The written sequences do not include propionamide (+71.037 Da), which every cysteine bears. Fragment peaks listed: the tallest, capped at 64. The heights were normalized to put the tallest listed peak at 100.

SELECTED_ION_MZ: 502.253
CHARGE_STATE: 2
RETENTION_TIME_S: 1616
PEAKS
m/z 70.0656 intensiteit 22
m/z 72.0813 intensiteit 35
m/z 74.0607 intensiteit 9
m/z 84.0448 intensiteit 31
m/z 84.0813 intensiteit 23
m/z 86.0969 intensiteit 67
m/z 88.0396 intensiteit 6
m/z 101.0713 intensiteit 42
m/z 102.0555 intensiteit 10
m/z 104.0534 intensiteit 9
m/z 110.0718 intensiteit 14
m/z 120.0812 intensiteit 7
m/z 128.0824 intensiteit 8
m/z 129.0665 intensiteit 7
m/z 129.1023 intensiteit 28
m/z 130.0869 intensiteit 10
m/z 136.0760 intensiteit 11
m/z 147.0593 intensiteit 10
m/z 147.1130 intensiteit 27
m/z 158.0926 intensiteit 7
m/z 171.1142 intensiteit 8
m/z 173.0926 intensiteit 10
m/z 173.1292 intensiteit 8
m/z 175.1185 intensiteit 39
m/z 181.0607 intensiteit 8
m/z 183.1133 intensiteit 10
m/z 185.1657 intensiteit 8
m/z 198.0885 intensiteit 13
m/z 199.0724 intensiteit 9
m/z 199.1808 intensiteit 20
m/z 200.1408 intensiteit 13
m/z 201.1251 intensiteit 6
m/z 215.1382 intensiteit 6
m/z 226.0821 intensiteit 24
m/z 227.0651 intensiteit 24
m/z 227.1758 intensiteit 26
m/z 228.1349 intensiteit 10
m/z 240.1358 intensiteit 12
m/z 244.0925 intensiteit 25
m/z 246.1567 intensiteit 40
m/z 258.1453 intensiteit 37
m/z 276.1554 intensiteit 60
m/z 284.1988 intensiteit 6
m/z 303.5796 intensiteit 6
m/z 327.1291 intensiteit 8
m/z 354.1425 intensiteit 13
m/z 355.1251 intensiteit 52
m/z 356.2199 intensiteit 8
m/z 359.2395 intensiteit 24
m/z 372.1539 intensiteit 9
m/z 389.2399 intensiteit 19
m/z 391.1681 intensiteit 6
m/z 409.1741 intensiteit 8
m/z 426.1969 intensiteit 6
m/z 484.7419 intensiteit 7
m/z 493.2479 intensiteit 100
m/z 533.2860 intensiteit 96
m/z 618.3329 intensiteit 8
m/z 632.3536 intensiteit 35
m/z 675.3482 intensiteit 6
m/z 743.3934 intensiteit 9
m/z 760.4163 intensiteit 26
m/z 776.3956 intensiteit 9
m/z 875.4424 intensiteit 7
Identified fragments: immonium V 72.0813, immonium Q-NH3 84.0448, immonium L/I 86.0969, immonium D 88.0396, a1 101.0713, y1-NH3 158.0926, y1 175.1185, QV-CO internal 200.1408, b2-H2O 226.0821, b2-NH3 227.0651, QV internal 228.1349, b2 244.0925, y2 246.1567, b3-H2O 354.1425, b3-NH3 355.1251, y3 359.2395, b3 372.1539, parent-H2O++ 493.2479, y4 533.2860, y5 632.3536, y6-NH3 743.3934, y6 760.4163, y7 875.4424
Top hit: QDQVCIAR (prob. 0.99)
Mods: only the fixed ones; Chemical formula: C40H70N14O14S; Calculated mass: 1002.4917 Da; Matched intensity: 58%; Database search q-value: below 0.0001; Observed mass: 1002.491 Da; Order not shown by the fragments: none

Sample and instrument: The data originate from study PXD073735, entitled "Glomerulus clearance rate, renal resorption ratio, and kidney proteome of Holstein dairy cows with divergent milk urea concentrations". Sample: Bos taurus. The sample: strain: German Holstein; material: kidney cortex and medulla; medium: total mixed ration, 15% crude protein. Enzyme used for proteolysis: trypsin. Which instrument? Q Exactive HF.